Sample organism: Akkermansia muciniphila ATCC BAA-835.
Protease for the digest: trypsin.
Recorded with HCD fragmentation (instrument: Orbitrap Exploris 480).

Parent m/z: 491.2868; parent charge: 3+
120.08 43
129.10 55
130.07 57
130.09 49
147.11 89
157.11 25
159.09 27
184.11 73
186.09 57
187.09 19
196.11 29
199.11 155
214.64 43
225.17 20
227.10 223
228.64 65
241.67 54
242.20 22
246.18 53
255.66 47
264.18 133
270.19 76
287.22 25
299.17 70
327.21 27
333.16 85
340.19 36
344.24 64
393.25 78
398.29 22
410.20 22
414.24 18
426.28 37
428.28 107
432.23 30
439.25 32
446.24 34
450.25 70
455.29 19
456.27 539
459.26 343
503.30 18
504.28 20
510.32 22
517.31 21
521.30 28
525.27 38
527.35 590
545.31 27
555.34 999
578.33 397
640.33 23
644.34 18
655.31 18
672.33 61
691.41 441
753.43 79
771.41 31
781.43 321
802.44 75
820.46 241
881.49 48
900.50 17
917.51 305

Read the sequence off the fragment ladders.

Precursor: m/z 491.2868; charge: 3+; neutral mass: 1470.839 Da.

y series, C-terminal residue first, counted from water plus a proton (19.018):
y1 147.11: +128.09 = K
y2 246.18: +99.07 = V
y3 393.25: +147.07 = F
y4 521.30: +128.05 = Q
y5 578.33: +57.03 = G
y6 691.41: +113.08 = L/I
y7 820.46: +129.05 = E
y8 917.51: +97.05 = P
Last y ion to MH+: 554.34 = an open gap

Reading from the N-terminal end, the b series starts at a proton (1.007):
b2 270.19: +269.18 = possibly L/I + R
b3 456.27: +186.08 = W
b4 555.34: +99.07 = V
b6 781.43: +226.09 = possibly E + P

Reading, N- to C-terminus: [269.18]WVPELGQFVK (unresolved stretches are given as masses). L = Leu or Ile.

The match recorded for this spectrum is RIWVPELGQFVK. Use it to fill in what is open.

269.18: RI, 269.185 by calculation
Total: 1470.835 Da calculated, 1470.839 Da from the precursor.

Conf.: 0.99
Assigned peaks: y1 at 147.11, y2 at 246.18, y3 at 393.25, y4 at 521.30, y5 at 578.33, y6 at 691.41, y7 at 820.46, y8 at 917.51, y8^2+ at 459.26, b2 at 270.19, b3 at 456.27, b3^2+ at 228.64, b4 at 555.34, b6 at 781.43, y1-18 at 129.10, y1-17 at 130.09, y4-18 at 503.30, y4-17 at 504.28, y7-18 at 802.44, y8-18^2+ at 450.25, b3-17 at 439.25, a2 at 242.20, a3 at 428.28, a4 at 527.35, a6 at 753.43, internal GQ at 186.09, internal PE-28 at 199.11, internal PE at 227.10, internal LGQ at 299.17, internal GQF at 333.16, internal PEL at 340.19, internal GQFV at 432.23, internal LGQF at 446.24, internal PELGQ at 525.27, internal PELGQF at 672.33, imm F at 120.08, imm W at 159.09, internal GQ isotope at 187.09